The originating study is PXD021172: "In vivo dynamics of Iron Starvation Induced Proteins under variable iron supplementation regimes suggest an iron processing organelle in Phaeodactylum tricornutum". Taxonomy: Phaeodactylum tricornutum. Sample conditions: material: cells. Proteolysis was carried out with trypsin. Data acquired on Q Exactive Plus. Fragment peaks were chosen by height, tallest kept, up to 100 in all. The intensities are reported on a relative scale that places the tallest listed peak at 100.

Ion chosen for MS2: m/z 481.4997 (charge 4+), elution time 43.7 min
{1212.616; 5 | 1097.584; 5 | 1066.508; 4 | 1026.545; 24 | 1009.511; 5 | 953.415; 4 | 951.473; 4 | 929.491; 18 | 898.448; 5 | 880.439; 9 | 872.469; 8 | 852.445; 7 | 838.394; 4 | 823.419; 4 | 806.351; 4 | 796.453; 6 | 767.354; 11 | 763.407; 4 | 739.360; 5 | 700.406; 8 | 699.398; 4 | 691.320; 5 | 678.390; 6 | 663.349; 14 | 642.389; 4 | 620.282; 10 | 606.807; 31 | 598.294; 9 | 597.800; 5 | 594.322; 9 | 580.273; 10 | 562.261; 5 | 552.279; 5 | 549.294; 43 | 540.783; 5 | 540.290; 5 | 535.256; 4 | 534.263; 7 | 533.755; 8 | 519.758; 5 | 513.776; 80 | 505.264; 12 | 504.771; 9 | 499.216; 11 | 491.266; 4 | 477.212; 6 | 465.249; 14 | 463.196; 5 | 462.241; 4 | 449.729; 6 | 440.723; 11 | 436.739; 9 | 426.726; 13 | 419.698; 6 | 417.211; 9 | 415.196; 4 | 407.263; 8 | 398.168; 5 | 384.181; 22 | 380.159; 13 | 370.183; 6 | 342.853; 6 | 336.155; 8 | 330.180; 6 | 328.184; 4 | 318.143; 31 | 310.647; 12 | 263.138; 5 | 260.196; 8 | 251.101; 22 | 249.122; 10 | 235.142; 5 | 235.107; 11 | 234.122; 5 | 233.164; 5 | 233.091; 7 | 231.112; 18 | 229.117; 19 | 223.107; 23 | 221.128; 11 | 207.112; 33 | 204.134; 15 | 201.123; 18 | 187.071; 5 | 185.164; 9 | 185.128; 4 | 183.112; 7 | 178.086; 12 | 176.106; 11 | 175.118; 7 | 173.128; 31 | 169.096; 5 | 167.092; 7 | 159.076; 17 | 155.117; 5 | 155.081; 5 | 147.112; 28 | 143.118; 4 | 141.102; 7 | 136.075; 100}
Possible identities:
1. YSFTVIDAPGH[Carbamidomethyl]RDFIK [0.90]
Elemental formula: C89H131N23O25
Monoisotopic mass: 1921.9686 Da
Mass error: +0.5 ppm
Explained intensity: 71%
Backbone bonds with an ion: 13 of 15
Observed mass: 1921.970 Da
Stretches of unproven order: Y1-S2, R12-D13
Labelled peaks:
136.075 imm(Y)
141.102 internal-AP-28
147.112 y1
155.081 internal-PG
159.076 internal-DA-28
169.096 internal-AP
173.128 internal-TV-28
183.112 internal-TV-18
187.071 internal-DA
201.123 internal-TV
204.134 y3^2+
207.112 internal-SF-28
221.128 internal-FT-28
223.107 a2
229.117 internal-ID
231.112 internal-FT-18
233.091 b2-18
235.107 internal-SF
249.122 internal-FT
251.101 b2
260.196 y2
318.143 internal-SFT-18
328.184 internal-VID
336.155 internal-SFT
342.853 y8^3+
380.159 b3-18
398.168 b3
407.263 y3
436.739 y6^2+
465.249 y7^2+
499.216 b4
504.771 y8-18^2+
505.264 y4-17
513.776 y8^2+
540.290 y9-18^2+
540.783 y9-17^2+
549.294 y9^2+
580.273 b5-18
597.800 y10-18^2+
606.807 y10^2+
663.349 y11^2+
678.390 y5
763.407 y13^2+
767.354 internal-PGH[Carbamidomethyl]RDF
872.469 y6
929.491 y7
1009.511 y8-17
1026.545 y8
1097.584 y9
1212.616 y10